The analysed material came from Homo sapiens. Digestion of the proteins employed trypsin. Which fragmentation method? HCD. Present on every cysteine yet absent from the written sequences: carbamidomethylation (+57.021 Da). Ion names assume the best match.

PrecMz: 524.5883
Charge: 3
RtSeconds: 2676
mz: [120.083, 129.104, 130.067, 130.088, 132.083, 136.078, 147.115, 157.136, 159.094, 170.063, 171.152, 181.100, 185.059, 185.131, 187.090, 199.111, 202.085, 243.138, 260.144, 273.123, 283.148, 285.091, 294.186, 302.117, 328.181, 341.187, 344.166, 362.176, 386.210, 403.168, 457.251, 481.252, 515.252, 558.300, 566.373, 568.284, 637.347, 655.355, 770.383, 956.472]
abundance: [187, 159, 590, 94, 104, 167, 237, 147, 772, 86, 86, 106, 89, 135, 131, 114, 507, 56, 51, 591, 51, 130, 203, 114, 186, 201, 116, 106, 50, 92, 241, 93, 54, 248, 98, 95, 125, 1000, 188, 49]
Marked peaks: 147.115 (y1 +K), 294.186 (y2 +F), 457.251 (y3 +Y), 558.300 (y4 +T), 655.355 (y5 +P), 328.181 (y5^2), 770.383 (y6 +D), 956.472 (y7 +W), 202.085 (b2 +SN), 273.123 (b3 +A), 386.210 (b4 +L), 515.252 (b5 +E), 129.104 (y1-H2O), 130.088 (y1-NH3), 637.347 (y5-H2O), 185.059 (b2-NH3), 157.136 (int AL-CO), 181.100 (int PT-H2O), 185.131 (int AL), 199.111 (int PT), 243.138 (int LE), 302.117 (int WD), 344.166 (int PTY-H2O), 362.176 (int PTY), 403.168 (int TWD), 120.083 (imm F), 136.078 (imm Y), 159.094 (imm W)
Peptide call: SNALETWDPTYFK (firm, 99%)
PTMs: none | Monoisotopic mass: 1570.7304 Da | Matched intensity: 78% | Measured neutral mass: 1570.743 Da | Stretches of unproven order: S1-N2